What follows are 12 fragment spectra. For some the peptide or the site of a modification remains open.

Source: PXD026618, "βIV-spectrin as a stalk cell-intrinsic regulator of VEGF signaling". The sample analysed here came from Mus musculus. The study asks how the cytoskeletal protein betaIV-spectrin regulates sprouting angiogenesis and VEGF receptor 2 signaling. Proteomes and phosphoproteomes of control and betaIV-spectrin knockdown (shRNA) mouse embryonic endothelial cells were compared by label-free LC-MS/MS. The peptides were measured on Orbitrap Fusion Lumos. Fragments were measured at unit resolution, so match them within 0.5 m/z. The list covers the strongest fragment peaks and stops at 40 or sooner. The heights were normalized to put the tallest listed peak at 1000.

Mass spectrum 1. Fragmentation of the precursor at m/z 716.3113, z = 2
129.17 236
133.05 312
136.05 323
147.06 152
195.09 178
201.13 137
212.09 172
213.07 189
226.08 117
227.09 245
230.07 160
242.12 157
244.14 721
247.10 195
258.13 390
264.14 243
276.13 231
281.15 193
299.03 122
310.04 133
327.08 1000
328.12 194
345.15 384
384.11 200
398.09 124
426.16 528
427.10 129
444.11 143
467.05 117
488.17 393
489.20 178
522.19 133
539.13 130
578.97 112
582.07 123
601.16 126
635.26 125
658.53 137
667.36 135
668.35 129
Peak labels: 147.06 [y1]; 276.13 [y2]; 488.17 [y4]; 601.16 [y5]; 212.09 [b2]; 299.03 [b3]; 398.09 [b4]; 129.17 [y1-H2O]; 195.09 [b2-NH3]; 281.15 [b3-H2O]; 467.05 [b5-H3PO4]; 667.36 [prec-H3PO4++]
Sequence: NPSVS(ph)EHLPDEK (90%); alternatively NPS(ph)VSEHLPDEK (5%)
Localization is not certain.

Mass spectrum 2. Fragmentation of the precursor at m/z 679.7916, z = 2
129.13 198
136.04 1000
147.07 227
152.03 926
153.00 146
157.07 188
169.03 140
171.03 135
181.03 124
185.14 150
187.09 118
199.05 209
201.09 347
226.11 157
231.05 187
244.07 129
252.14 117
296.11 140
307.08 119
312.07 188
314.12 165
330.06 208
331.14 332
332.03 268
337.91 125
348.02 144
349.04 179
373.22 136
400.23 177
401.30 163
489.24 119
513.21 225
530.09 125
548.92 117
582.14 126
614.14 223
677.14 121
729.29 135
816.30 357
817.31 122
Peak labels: 147.07 [y1]; 331.14 [y3]; 129.13 [y1-H2O]; 400.23 [y4-H3PO4]; 513.21 [y5-H3PO4]; 729.29 [y7-H3PO4]; 816.30 [y8-H3PO4]; 199.05 [b2-H2O]; 314.12 [b3-H2O or y3-NH3]; 817.31 [y8-H3PO4 13C]
Sequence: ESDLSDTLS(ph)PSK (98%)

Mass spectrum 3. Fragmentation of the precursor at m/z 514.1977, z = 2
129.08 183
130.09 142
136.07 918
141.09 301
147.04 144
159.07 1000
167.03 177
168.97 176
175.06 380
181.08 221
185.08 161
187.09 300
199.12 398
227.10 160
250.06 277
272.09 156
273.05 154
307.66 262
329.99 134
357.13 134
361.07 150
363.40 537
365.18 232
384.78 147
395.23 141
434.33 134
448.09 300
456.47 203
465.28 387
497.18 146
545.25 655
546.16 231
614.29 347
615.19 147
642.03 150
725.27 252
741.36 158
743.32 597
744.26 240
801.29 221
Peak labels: 175.06 [y1]; 361.07 [y2]; 448.09 [y3]; 545.25 [y4]; 187.09 [b2]; 614.29 [y5-H3PO4]; 743.32 [y6-H3PO4]; 168.97 [b2-H2O]; 465.28 [prec-H3PO4++]; 546.16 [y4 13C]; 615.19 [y5-H3PO4 13C]; 744.26 [y6-H3PO4 13C]
Sequence: DAES(ph)PSWR (99%)

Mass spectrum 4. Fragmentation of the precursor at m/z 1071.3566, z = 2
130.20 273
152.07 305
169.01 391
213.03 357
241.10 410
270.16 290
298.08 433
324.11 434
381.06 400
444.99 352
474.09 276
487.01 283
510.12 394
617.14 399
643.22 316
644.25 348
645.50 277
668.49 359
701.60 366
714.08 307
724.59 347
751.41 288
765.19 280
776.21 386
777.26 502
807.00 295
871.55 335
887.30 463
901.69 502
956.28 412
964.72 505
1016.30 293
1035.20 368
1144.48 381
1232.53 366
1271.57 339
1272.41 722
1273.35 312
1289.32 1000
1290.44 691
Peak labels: none
Sequence: no confident match

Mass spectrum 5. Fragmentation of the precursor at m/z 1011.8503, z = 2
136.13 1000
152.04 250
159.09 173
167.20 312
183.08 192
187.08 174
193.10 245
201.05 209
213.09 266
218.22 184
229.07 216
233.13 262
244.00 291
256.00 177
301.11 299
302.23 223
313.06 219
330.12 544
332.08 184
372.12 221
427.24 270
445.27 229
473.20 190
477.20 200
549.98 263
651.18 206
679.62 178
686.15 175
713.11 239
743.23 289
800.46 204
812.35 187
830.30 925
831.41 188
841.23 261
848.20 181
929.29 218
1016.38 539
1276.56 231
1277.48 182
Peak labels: none
Sequence: no peptide assigned

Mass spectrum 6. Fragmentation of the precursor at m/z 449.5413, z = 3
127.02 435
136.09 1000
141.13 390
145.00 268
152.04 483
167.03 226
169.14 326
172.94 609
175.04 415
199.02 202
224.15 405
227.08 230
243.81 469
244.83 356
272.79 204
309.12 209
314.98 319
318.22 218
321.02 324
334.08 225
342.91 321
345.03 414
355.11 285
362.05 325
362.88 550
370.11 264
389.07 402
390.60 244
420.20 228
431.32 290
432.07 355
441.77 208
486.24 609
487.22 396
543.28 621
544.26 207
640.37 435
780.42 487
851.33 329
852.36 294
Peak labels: 175.04 [y1]; 389.07 [y3]; 486.24 [y4]; 243.81 [y4++]; 543.28 [y5]; 640.37 [y6]; 321.02 [y6++]; 172.94 [b2]; 355.11 [y7-H3PO4++]; 390.60 [y8-H3PO4++]; 345.03 [b7-H2O++]; 145.00 [a2]; 370.11 [a4]; 544.26 [y5 13C]
Sequence: GDQPAAS(ph)PGPTLR (98%)

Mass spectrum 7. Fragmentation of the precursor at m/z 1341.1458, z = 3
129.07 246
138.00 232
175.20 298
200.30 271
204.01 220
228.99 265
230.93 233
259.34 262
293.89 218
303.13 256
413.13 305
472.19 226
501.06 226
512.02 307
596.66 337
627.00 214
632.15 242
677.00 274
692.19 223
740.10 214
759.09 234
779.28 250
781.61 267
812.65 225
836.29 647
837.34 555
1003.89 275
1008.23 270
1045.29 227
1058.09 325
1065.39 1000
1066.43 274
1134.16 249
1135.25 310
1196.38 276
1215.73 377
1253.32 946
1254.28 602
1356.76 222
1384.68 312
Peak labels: none
Sequence: not identified

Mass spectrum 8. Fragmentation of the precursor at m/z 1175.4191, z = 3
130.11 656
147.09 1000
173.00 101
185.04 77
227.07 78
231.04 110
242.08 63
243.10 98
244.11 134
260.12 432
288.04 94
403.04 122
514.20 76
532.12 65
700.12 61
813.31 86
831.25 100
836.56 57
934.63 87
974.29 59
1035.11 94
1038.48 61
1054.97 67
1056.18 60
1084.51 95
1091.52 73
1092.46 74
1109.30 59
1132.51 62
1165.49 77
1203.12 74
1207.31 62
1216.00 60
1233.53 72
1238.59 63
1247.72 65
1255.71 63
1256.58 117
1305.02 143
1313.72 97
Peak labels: none
Sequence: no reliable match

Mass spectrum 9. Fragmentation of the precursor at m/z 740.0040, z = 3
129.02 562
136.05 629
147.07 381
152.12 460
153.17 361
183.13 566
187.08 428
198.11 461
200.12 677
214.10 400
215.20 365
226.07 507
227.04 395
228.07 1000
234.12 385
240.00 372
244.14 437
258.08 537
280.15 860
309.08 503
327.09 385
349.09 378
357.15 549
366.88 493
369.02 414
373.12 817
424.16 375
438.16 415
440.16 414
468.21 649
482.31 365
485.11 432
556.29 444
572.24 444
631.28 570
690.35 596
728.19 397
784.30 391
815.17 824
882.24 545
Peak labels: none
Sequence: no confident match

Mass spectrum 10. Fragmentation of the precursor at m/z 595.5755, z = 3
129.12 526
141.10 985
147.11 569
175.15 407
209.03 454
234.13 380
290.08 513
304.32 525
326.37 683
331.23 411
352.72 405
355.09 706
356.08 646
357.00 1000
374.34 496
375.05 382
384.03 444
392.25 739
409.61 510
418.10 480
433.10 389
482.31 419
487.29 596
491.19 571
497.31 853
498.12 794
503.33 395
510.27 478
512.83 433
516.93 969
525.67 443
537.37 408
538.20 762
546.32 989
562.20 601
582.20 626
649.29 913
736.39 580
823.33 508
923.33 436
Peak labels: 147.11 [y1]; 234.13 [y2]; 392.25 [y4]; 491.19 [y5]; 562.20 [y6]; 649.29 [y7]; 736.39 [y8]; 823.33 [y9]
Sequence: TS(ph)RDAS(ph)PSSSSAVASSK (35%); alternatively T(ph)SRDAS(ph)PSSSSAVASSK (35%); alternatively TSRDAS(ph)PS(ph)SSSAVASSK (15%)
Localization is not certain.

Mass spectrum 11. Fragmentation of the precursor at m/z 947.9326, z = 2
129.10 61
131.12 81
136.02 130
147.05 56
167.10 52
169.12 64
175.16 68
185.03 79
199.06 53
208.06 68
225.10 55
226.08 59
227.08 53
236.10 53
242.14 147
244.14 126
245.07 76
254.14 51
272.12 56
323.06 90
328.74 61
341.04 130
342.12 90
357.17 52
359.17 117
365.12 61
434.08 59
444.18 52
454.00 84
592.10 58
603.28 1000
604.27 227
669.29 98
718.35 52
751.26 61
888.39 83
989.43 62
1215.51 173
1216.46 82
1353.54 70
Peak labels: 175.16 [y1]; 359.17 [y3]; 603.28 [y5]; 718.35 [y6]; 888.39 [y8]; 1215.51 [y11]; 242.14 [b2]; 244.14 [y2-H2O]; 225.10 [b2-NH3]; 604.27 [y5 13C]; 1216.46 [y11 13C]
Sequence: LQPSSS(ph)PETGLDPFPSR (65%); alternatively LQPS(ph)SSPETGLDPFPSR (20%); alternatively LQPSS(ph)SPETGLDPFPSR (15%)
Localization is not certain.

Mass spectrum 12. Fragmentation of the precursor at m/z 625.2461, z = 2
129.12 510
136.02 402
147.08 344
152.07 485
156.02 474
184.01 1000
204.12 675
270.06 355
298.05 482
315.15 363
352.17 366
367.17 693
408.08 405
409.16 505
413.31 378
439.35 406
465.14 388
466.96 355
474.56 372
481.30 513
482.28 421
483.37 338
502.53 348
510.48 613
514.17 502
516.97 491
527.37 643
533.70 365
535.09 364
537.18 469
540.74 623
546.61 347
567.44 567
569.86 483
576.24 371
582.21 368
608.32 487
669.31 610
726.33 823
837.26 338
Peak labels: 147.08 [y1]; 204.12 [y2]; 367.17 [y3]; 481.30 [y4]; 582.21 [y5]; 669.31 [y6]; 726.33 [y7]; 129.12 [y1-H2O]; 184.01 [b3-H3PO4]; 298.05 [b5-H3PO4]; 576.24 [prec-H3PO4++]; 136.02 [imm. Y]
Sequence: GS(ph)GGGQGSTNYGK (99%)